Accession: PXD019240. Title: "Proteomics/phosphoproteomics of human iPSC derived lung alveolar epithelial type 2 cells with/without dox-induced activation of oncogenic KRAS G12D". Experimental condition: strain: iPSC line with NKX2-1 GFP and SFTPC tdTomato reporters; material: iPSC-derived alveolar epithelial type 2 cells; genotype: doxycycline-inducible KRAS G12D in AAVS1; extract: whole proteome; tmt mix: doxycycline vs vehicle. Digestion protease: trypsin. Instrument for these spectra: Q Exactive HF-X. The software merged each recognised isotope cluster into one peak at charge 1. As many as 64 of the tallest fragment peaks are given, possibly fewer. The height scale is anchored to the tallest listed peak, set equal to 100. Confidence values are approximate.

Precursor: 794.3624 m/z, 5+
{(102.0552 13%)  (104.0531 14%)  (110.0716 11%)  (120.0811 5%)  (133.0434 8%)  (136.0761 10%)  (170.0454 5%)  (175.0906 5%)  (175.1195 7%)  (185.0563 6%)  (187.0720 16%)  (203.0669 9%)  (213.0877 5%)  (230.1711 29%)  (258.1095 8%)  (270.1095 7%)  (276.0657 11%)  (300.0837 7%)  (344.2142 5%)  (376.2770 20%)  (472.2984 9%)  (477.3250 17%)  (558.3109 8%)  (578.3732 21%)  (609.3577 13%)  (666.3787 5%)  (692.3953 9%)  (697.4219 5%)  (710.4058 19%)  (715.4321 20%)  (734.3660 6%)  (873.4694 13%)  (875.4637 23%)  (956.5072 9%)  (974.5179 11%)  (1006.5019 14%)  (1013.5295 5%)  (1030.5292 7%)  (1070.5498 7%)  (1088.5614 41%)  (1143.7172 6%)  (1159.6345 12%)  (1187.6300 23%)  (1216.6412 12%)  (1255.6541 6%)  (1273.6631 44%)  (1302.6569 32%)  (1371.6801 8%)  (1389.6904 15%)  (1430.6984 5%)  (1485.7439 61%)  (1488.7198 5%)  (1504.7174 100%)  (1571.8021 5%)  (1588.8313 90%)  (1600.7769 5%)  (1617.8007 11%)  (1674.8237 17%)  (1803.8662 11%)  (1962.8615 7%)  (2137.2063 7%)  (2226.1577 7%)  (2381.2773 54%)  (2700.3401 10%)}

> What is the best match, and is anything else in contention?
1. (+229.16)-IEHTYTGGVDSDLGEAMSDC(+57.02)DPDGPLMC(+57.02)HTTK(+229.16) | 0.99

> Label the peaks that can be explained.
1504.7174 (b12), 1485.7439 (y11), 1273.6631 (y9), 1088.5614 (b8), 1302.6569 (b10), 230.1711 (whole tag), 875.4637 (y5), 1187.6300 (b9), 578.3732 (y3), 715.4321 (y4), 376.2770 (y1), 710.4058 (b4), 477.3250 (y2), 1674.8237 (b14), 187.0720 (internal GE), 1389.6904 (b11), 104.0531 (imm(M)), 1006.5019 (y6), 609.3577 (b3), 873.4694 (b5), 102.0552 (imm(E)), 1159.6345 (a9), 1216.6412 (y8), 974.5179 (b6), 276.0657 (internal DC(+57.02)), 1617.8007 (b13), 1803.8662 (b15), 110.0716 (imm(H)), 136.0761 (imm(Y)), 956.5072 (b6-H2O), 692.3953 (b4-H2O), 203.0669 (internal DS), 472.2984 (b2), 1371.6801 (b11-H2O), 133.0434 (imm(C(cam))), 258.1095 (internal GEA), 1962.8615 (y15), 1070.5498 (b8-H2O), 270.1095 (internal PDG), 185.0563 (internal DS-H2O), 734.3660 (y11-H2O^2+), 1255.6541 (y9-H2O), 213.0877 (internal DP), 1013.5295 (b7-H2O), 1600.7769 (y12), 697.4219 (y4-H2O)

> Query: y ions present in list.
y1, y2, y3, y4, y5, y6, y8, y9, y11, y12 and y15.

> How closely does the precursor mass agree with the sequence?
Calculated m/z 794.3630 implies an error of -0.7 ppm.

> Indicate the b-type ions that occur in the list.
b2, b3, b4, b5, b6, b8, b9, b10, b11, b12, b13, b14 and b15.

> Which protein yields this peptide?
116 kDa U5 small nuclear ribonucleoprotein component (EFTUD2, Q15029), residues 449 to 480.